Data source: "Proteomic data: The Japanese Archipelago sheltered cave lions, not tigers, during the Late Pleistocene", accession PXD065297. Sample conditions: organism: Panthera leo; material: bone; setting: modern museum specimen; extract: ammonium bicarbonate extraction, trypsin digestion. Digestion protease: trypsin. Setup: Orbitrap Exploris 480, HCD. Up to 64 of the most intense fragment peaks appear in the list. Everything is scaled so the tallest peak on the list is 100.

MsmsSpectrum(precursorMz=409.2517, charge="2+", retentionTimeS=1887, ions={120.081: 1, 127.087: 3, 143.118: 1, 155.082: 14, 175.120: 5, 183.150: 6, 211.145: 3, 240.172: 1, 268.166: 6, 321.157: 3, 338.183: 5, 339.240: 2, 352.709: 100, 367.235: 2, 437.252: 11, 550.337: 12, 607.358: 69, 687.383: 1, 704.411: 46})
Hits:
1. IPGLVYR: 99%
Modifications: none
Molecular formula: C39H64N10O9
Intensity explained: 99%
Backbone bonds with an ion: 6 of 6
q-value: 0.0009
Matched peaks: 127.087 internal PG-CO, 155.082 internal PG, 175.120 y1, 183.150 a2, 211.145 b2, 240.172 a3, 268.166 b3, 321.157 y2-NH3, 338.183 y2, 352.709 y6 2+, 367.235 internal PGLV, 437.252 y3, 550.337 y4, 607.358 y5, 687.383 y6-NH3, 704.411 y6